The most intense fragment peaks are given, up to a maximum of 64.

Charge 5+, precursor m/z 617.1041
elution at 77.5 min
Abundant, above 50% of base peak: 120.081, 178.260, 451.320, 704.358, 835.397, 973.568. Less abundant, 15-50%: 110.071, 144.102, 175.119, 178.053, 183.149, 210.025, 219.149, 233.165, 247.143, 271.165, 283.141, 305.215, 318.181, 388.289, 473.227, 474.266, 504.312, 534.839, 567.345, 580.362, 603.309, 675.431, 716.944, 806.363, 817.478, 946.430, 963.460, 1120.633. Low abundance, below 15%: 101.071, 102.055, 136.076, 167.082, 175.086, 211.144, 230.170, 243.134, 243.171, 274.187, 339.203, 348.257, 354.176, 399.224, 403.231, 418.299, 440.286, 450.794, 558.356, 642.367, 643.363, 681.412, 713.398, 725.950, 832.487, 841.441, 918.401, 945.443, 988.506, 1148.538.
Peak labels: Q immonium at 101.071 | E immonium at 102.055 | H immonium at 110.071 | F immonium at 120.081 | a2 at 219.149 | b2 at 247.143 | internal PAN at 283.141 | intact tag at 305.215 | internal PLQ at 339.203 | internal PANA at 354.176 | y1 at 451.320 | y2 at 580.362 | b6 at 642.367 | y3 at 681.412 | b7 at 713.398 | y10^2 at 806.363 | y4 at 841.441 | y12-H2O^2 at 918.401 | y5 at 988.506 | y6 at 1148.538
ID: FVLPANAFASPLQNPDNHC(cam)FC(cam)TEK(tmtpro)
Probability: 90%
Other contenders: -
Modifications: carbamidomethylation on C19, carbamidomethylation on C21 and a TMTpro tag on K24
Formula: C131[13C]7H206N34[15N]2O40S2
Error: +1.0 ppm
Matched intensity: 35%
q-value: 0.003
From protein: Platelet glycoprotein 4 (Cd36, Q08857)
Position in protein: 293-316
Observed mass: 3080.484 Da

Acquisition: The sample was obtained from Mus musculus. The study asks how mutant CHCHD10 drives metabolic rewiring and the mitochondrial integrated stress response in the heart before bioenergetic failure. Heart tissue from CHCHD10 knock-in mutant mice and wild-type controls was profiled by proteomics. Experimental condition: material: heart. Proteins were proteolysed with trypsin. Mass spectrometer Orbitrap Fusion Lumos, fragmentation HCD.